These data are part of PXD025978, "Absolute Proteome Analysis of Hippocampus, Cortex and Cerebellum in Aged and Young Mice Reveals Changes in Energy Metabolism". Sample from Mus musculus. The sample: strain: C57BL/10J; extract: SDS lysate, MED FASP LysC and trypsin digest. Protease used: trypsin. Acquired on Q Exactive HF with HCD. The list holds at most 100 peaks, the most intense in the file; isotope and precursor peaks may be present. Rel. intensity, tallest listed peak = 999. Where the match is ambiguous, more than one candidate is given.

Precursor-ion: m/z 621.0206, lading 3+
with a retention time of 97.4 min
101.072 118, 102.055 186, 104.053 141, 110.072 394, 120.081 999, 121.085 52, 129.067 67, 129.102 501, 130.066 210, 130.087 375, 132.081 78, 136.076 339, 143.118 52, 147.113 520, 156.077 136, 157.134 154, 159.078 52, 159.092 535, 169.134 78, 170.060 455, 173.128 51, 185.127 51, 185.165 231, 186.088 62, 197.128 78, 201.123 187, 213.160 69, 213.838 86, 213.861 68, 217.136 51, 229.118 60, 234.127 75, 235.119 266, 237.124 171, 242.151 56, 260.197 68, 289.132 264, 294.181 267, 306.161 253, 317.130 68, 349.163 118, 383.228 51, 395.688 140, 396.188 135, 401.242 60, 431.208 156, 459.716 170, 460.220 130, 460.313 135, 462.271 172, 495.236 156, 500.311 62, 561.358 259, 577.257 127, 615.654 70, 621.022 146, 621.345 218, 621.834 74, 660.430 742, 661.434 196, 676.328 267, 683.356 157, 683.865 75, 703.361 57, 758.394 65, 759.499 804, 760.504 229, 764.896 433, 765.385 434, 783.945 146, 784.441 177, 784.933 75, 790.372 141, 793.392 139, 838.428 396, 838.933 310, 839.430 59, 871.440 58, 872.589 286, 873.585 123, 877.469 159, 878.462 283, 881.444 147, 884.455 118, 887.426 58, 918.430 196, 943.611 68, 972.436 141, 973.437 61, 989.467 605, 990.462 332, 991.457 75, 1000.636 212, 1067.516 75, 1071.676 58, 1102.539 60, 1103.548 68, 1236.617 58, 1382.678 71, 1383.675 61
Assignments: 101.072 [internal AG-CO]; 104.053 [immonium M]; 110.072 [immonium H]; 129.067 [internal AG]; 129.102 [y(1)-H2O]; 130.087 [y(1)-NH3]; 147.113 [y(1)]; 157.134 [internal AI-CO]; 173.128 [internal VT-CO]; 185.127 [internal AI]; 185.165 [internal IV-CO]; 186.088 [internal NA]; 201.123 [internal VT]; 213.160 [internal IV]; 235.119 [b(2)]; 242.151 [internal GAI]; 260.197 [y(2)]; 289.132 [b(5)++]; 349.163 [b(3)]; 395.688 [b(7)++]; 396.188 [b(7)++ iso1]; 401.242 [internal VTSL]; 431.208 [b(8)++]; 459.716 [b(9)++]; 460.220 [b(9)++ iso1]; 460.313 [y(4)]; 495.236 [b(10)++]; 561.358 [y(5)]; 577.257 [b(5)]; 621.022 [parent+++]; 660.430 [y(6)]; 661.434 [y(6) iso1]; 676.328 [b(6)]; 759.499 [y(7)]; 760.504 [y(7) iso1]; 790.372 [b(7)]; 872.589 [y(8)]; 873.585 [y(8) iso1]; 918.430 [b(9)]; 943.611 [y(9)]; 972.436 [b(10)-NH3]; 973.437 [b(10)-NH3 iso1]; 989.467 [b(10)]; 990.462 [b(10) iso1]; 991.457 [b(10) iso2]; 1000.636 [y(10)]; 1071.676 [y(11)]; 1102.539 [b(11)]; 1103.548 [b(11) iso1]
Best candidate: PHNPMVNAGAIVVTSLIK, confident
Mods: none
Molecular formula: C83H141N23O23S
Matched intensity: 54%
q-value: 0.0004
Protein: Glutaminase kidney isoform, mitochondrial (Gls, D3Z7P3)
Location: 334-351
Order not fixed by the main ion series: P1-H2, P4-M5, S15-L16